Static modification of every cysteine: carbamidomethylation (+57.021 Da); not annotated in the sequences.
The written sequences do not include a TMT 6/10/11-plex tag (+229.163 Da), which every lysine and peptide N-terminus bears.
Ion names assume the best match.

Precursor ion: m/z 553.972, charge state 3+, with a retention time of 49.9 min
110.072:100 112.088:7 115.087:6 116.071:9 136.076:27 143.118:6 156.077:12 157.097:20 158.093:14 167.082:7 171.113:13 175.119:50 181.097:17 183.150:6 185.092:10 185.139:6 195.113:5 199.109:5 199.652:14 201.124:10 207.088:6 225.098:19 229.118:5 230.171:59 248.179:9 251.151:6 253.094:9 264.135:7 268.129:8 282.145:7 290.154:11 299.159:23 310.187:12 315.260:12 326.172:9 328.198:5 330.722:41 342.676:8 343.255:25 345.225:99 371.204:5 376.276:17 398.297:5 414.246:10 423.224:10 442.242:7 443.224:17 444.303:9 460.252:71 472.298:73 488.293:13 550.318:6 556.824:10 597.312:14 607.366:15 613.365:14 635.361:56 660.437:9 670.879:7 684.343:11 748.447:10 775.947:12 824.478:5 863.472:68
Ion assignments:
175.119  y1 +R
345.225  y3 +GL
460.252  y4 +N[+0.9840]
597.312  y5 +H
299.159  y5^2
684.343  y6 +S
342.676  y6^2
343.255  b1 +I
472.298  b2 +E
635.361  b3 +Y
748.447  b4 +L
863.472  b5 +D
158.093  y1-NH3
328.198  y3-NH3
442.242  y4-H2O
443.224  y4-NH3
315.260  a1
444.303  a2
607.366  a3
143.118  internal-GL-CO
171.113  internal-GL
201.124  internal-LS
207.088  internal-SH-H2O
225.098  internal-SH
229.118  internal-LD
253.094  internal-HN[+0.9840]
110.072  imm(H)
112.088  imm(R-NH3)
136.076  imm(Y)
230.171  whole tag
Possible peptides:
#1 IEYLDLSHN[+0.9840]GLR | highly likely
Molecular formula: C71[13C]4H119N18[15N]O23; Calculated monoisotopic mass: 1658.8831 Da; Matched intensity: 71%; Bonds covered: 10 of 11; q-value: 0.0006; Protein match: Nischarin (Nisch, Q80TM9); Position in protein: 314-325; Observed mass: 1658.894 Da; Order taken from the database: G10-L11

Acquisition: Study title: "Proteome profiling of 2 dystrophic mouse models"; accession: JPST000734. The sample comes from Mus musculus. Conditions of this sample: strain: C57BL/6 background; material: tibialis anterior muscle; health: mixed: healthy and Duchenne muscular dystrophy models; time: 16 weeks of age; multiplexed genotypes: wild type, mdx, mdx52 (3 mice each); fraction: IEF fraction 33. Enzymatic digestion was performed using trypsin. How were the spectra acquired? On Q Exactive, using HCD.